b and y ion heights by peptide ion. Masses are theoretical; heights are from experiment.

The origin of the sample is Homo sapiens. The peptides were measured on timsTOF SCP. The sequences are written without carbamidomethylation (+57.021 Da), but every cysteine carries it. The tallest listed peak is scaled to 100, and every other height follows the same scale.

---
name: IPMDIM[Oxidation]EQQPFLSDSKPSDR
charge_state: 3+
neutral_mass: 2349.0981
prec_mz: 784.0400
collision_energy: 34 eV
masses: [457.21, 817.39, 938.94, 947.45, 1004.50, 1004.97, 1119.01]
heights: [46, 36, 35, 100, 62, 49, 32]
assignment: ["b4", "y14^2", "b16^2", "y16^2", "y9", "y17^2", "y19^2"]

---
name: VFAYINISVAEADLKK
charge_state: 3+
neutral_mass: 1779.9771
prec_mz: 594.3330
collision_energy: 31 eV
masses: [388.29, 481.24, 503.32, 574.36, 594.34, 650.88, 703.40, 732.41, 767.93, 774.44, 873.50, 960.54, 1073.62]
heights: [74, 99, 9, 74, 87, 100, 72, 93, 80, 70, 8, 70, 30]
assignment: ["y3", "b4", "y4", "y5", "y11^2", "y12^2", "y6", "y13^2", "y14^2", "y7", "y8", "y9", "y10"]

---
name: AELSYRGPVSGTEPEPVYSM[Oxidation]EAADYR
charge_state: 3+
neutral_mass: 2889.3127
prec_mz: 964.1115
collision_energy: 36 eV
masses: [314.17, 401.20, 595.28, 659.29, 674.33, 720.37, 723.81, 772.34, 777.39, 787.38, 871.36, 958.39, 966.97, 973.51, 1057.47, 1085.98]
heights: [69, 71, 36, 100, 44, 38, 74, 62, 66, 60, 16, 30, 40, 34, 51, 93]
assignment: ["b3", "b4", "y5", "y11^2", "b13^2", "b6", "y12^2", "y13^2", "b7", "b15^2", "y7", "y8", "b18^2", "b9", "y19^2", "y20^2"]

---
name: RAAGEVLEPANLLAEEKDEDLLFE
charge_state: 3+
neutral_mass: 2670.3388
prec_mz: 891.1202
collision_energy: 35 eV
masses: [295.13, 408.21, 485.25, 521.30, 584.32, 611.33, 636.32, 667.88, 697.40, 703.39, 826.44, 874.93, 880.39, 1018.52, 1076.03, 1094.06, 1108.57, 1132.57, 1137.53, 1189.12, 1266.57, 1337.61]
heights: [100, 21, 27, 23, 22, 48, 14, 18, 20, 36, 44, 13, 37, 20, 25, 28, 11, 12, 14, 26, 22, 11]
assignment: ["y2", "y3", "b5", "y4", "b6", "b12^2", "y5", "b13^2", "b7", "b14^2", "b8", "y15^2", "y7", "b19^2", "b20^2", "y19^2", "b11", "b21^2", "y9", "b22^2", "y10", "y11"]

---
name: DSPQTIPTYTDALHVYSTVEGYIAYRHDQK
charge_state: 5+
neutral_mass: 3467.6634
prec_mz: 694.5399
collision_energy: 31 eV
masses: [203.07, 275.17, 428.18, 459.23, 529.23, 597.31, 625.82, 642.31, 690.34, 739.87, 833.91, 840.41, 846.42, 915.44, 917.46]
heights: [76, 100, 64, 74, 100, 57, 57, 46, 78, 58, 75, 22, 29, 46, 38]
assignment: ["b2", "y2", "b4", "y7^2", "b5", "y9^2", "y10^2", "b6", "y11^2", "y12^2", "y14^2", "b8", "y6", "y15^2", "y7"]

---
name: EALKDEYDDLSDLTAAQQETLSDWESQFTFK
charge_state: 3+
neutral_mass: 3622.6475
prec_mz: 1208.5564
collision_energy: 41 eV
masses: [294.18, 314.17, 395.23, 442.27, 542.30, 557.29, 670.36, 686.34, 697.80, 754.34, 757.39, 804.87, 809.38, 840.39, 849.40, 873.40, 875.90, 886.43, 937.43, 939.93, 964.43, 972.95, 1003.96, 1008.47, 1058.99, 1068.48, 1072.51, 1079.45, 1115.54, 1119.01, 1175.55, 1187.54, 1192.54, 1216.57, 1219.07, 1274.57, 1276.58, 1279.57, 1330.62, 1369.62, 1434.14, 1615.22]
heights: [54, 29, 100, 50, 50, 59, 45, 19, 39, 46, 28, 22, 43, 38, 43, 28, 34, 23, 39, 63, 38, 56, 34, 55, 53, 52, 11, 32, 29, 32, 30, 26, 24, 32, 41, 32, 43, 21, 8, 13, 21, 36]
assignment: ["y2", "b3", "y3", "b4", "y4", "b5", "y5", "b6", "b12^2", "b13^2", "y6", "b14^2", "y13^2", "b15^2", "b7", "y14^2", "b16^2", "y7", "y15^2", "b17^2", "b8", "y16^2", "b18^2", "y17^2", "y18^2", "b19^2", "y8", "b9", "y19^2", "b20^2", "b21^2", "y9", "b10", "y21^2", "b22^2", "y10", "b23^2", "b11", "y23^2", "b24^2", "b25^2", "b28^2"]

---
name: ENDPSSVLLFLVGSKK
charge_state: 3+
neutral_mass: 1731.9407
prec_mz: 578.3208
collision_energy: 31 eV
masses: [362.24, 389.74, 419.26, 456.17, 502.83, 518.33, 552.36, 595.88, 630.24, 631.41, 639.40, 687.92, 729.30, 745.43, 778.48, 802.46, 842.39, 891.57, 955.47, 1004.65]
heights: [65, 74, 75, 71, 69, 65, 55, 85, 66, 26, 53, 53, 27, 68, 59, 100, 57, 63, 8, 36]
assignment: ["y3", "y7^2", "y4", "b4", "y9^2", "y5", "y10^2", "y11^2", "b6", "y6", "y12^2", "y13^2", "b7", "y14^2", "y7", "y15^2", "b8", "y8", "b9", "y9"]

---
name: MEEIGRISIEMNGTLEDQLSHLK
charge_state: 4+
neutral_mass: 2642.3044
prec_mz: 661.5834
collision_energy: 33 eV
masses: [261.09, 299.19, 390.13, 397.26, 458.73, 484.29, 485.25, 503.22, 541.80, 560.24, 592.32, 597.37, 677.85, 716.34, 725.43, 730.85, 743.37, 840.46, 907.95, 916.46, 969.50, 1029.54, 1082.58, 1240.65]
heights: [48, 58, 58, 32, 80, 51, 87, 45, 35, 50, 89, 78, 66, 59, 31, 66, 100, 47, 14, 60, 27, 20, 38, 11]
assignment: ["b2", "y5^2", "b3", "y3", "b8^2", "y4", "y8^2", "b4", "y9^2", "b5", "y10^2", "y5", "y12^2", "b6", "y6", "b13^2", "y13^2", "y7", "y16^2", "b8", "y8", "b9", "y9", "y11"]